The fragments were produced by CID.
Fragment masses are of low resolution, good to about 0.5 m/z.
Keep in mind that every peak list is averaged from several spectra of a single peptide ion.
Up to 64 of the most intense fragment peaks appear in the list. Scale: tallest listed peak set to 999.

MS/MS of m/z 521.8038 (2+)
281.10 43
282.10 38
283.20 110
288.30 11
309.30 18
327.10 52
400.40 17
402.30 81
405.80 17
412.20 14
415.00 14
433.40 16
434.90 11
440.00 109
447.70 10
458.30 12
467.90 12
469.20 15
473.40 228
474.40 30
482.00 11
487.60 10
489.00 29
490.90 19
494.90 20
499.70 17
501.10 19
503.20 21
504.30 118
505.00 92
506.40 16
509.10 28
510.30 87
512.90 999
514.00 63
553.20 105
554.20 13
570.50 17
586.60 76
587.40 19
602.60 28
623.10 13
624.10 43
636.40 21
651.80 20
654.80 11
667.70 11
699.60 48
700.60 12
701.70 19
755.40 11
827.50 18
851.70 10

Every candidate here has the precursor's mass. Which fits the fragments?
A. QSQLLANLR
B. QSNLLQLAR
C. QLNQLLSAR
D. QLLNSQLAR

It's A: QSQLLANLR. Number of matched b and y ions: 8 for A, 2 for B, 0 for C and 2 for D.

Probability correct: 99%
Labelled peaks: 402.30 [y3 +NLR] | 473.40 [y4 +A] | 586.60 [y5 +L] | 699.60 [y6 +L] | 327.10 [b3-NH3] | 512.90 [parent-H2O 2+] | 474.40 [y4 iso1] | 587.40 [y5 iso1] | 700.60 [y6 iso1]